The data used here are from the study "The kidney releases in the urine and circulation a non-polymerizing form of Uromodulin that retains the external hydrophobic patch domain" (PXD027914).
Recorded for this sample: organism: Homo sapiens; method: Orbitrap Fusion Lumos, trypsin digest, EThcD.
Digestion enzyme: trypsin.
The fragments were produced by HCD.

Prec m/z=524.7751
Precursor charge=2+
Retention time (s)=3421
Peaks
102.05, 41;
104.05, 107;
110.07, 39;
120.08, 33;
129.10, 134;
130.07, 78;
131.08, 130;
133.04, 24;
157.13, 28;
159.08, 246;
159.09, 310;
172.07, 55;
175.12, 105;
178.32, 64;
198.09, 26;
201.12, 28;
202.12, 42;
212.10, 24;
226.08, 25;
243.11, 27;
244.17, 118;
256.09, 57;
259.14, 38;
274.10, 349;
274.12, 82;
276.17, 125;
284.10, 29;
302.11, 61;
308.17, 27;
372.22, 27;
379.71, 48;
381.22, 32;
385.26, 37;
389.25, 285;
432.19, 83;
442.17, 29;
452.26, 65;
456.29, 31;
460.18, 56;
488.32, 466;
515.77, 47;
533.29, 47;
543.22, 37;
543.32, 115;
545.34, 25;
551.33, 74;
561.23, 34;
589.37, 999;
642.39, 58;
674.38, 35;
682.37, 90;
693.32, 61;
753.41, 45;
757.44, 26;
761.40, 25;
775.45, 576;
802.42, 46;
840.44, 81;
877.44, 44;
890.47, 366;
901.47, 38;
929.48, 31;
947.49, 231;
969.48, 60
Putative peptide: TGDWTVITR
How sure: almost certain
Modifications: none
Elemental formula: C46H73N13O15
Explained intensity: 72%
Bonds covered: 8 of 8
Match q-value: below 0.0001
Order taken from the database: none
Assignments:
589.37 y5+
775.45 y6+
488.32 y4+
890.47 y7+
274.10 b3+
159.09 immonium W
389.25 y3+
159.08 b2+
947.49 y8+
131.08 a2+
276.17 y2+
175.12 y1+
432.19 a4+
274.12 int(DW-CO)
302.11 int(DW)
256.09 b3-H2O+
460.18 b4+
379.71 y6-NH3++
515.77 precursor-H2O++
259.14 y2-NH3+
543.22 b5-H2O+
561.23 b5+
929.48 y8-H2O+
442.17 b4-H2O+
201.12 int(TV)
372.22 y3-NH3+
757.44 y6-H2O+
Likely co-fragmented peptide: MGTAEIESAMVAHPK (3+), giving y2+ 244.17, y3+ 381.22, y4+ 452.26, y5+ 551.33, y6+ 682.37, y7+ 753.41, y8+ 840.44, y9+ 969.48